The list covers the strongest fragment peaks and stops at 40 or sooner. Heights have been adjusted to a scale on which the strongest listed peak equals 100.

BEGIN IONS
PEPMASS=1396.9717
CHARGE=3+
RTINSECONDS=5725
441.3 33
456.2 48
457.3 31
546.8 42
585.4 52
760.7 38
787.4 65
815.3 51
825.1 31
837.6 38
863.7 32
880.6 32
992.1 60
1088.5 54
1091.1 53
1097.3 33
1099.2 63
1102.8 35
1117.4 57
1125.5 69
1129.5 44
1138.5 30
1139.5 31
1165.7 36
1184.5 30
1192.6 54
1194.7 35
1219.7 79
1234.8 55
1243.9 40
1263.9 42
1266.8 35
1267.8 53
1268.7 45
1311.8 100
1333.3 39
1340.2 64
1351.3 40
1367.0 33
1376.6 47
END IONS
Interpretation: MGC(+57.02)DWHGTSADGVTVEPVYC(+57.02)LGLC(+57.02)ANAPAALVDDEPLAR via the M+1 peak (0.60) or none of these (0.40)
Observed mass: 4187.893 Da (M+1 peak)
Annotation:
m/z 456.2: y4
m/z 585.4: y5
m/z 787.4: b6
m/z 815.3: y7
m/z 1194.7: y22^2
m/z 1266.8: y12

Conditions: The sample derives from Methylorubrum extorquens PA1. Proteolytic enzyme: trypsin. The fragmentation method was HCD, and the measurements were made on Orbitrap Fusion. Fragment masses are of low resolution, good to about 0.5 m/z.